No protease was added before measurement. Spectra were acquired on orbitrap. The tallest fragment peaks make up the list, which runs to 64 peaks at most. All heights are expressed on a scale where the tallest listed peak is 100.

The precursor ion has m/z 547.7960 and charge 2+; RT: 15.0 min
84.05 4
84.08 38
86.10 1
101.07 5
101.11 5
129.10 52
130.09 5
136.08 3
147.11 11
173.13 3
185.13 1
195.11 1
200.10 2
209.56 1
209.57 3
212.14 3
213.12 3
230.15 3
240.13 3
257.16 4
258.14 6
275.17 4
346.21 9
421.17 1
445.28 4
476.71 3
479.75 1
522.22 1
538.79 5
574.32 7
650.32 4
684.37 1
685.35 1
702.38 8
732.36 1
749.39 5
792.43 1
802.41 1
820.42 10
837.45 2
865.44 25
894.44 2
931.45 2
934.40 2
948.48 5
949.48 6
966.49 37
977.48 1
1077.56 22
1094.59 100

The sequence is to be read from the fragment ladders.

Precursor: m/z 547.7960; charge: 2+; neutral mass: 1093.577 Da.

y series read C-terminus first; origin at water plus a proton (19.018):
y1 147.11: +128.09 = K
y2 275.17: +128.06 = Q
y3 346.21: +71.04 = A
y4 445.28: +99.07 = V
y5 574.32: +129.04 = E
y6 702.38: +128.06 = Q
y7 865.44: +163.06 = Y
y8 966.49: +101.05 = T
What remains between the final y ion and the whole peptide (MH+)? 128.09 = K

b series, N-terminal end first, starting from the mass of a proton (1.007):
b2 230.15: +229.14 = a gap that could be K + T
b 650.32: +420.17 = an unassigned stretch
b 749.39: +99.07 = V
b 820.42: +71.03 = A
b 948.48: +128.06 = Q
The whole peptide (MH+ - H2O) lies 128.09 above the last b ion, matching K

The matching peptide is KTYQEVAQK; 1093.577 Da is its calculated mass.

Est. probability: 99%
Fragment matches: 147.11 (y1) | 275.17 (y2) | 346.21 (y3) | 445.28 (y4) | 574.32 (y5) | 702.38 (y6) | 865.44 (y7) | 966.49 (y8) | 230.15 (b2) | 650.32 (b5) | 749.39 (b6) | 820.42 (b7) | 948.48 (b8) | 129.10 (y1-H2O) | 130.09 (y1-NH3) | 257.16 (y2-H2O) | 258.14 (y2-NH3) | 684.37 (y6-H2O) | 685.35 (y6-NH3) | 212.14 (b2-H2O) | 213.12 (b2-NH3) | 732.36 (b6-NH3) | 802.41 (b7-H2O) | 931.45 (b8-NH3) | 101.11 (a1) | 792.43 (a7) | 538.79 (p-H2O(2+)) | 1094.59 (p) | 200.10 (int. AQ) | 421.17 (int. YQE) | 522.22 (int. TYQE) | 84.05 (E-H2O immonium) | 84.08 (K-NH3 immonium) | 101.07 (Q immonium) | 136.08 (Y immonium)